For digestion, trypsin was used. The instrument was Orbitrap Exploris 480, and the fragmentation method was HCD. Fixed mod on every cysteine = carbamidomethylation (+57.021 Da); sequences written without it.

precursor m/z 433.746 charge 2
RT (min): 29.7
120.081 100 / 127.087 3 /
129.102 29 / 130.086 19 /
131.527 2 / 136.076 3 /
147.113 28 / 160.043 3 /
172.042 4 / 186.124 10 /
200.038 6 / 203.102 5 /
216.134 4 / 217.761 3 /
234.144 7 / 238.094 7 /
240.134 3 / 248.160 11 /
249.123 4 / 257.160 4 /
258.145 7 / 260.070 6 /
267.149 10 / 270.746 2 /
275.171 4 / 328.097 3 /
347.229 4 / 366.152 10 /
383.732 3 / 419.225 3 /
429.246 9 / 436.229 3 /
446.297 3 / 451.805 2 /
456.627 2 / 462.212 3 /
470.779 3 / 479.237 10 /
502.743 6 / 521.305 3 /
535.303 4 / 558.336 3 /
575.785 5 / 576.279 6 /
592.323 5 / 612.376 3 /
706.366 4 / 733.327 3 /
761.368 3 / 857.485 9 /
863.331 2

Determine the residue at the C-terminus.
Lysine, i.e. K.

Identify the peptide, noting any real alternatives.
(carb)-GHQLLQK 0.85 / anything else 0.15

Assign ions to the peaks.
y1-H2O (129.10), y1-NH3 (130.09), y1 (147.11), b2 (238.09), y2-H2O (257.16), y2-NH3 (258.15), y2 (275.17), b3 (366.15), y6(2+) (383.73), b4-NH3 (462.21), b4 (479.24), b5 (592.32), y5-NH3 (612.38)

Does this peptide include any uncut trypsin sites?
Missed sites: 0.

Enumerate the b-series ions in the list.
b2, b3, b4 and b5.

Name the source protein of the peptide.
Calcium homeostasis endoplasmic reticulum protein-like isoform X1 (LOC113502526, A0A7E5WGV3), residues 751 to 757; it is shared, with other genes numbering 1.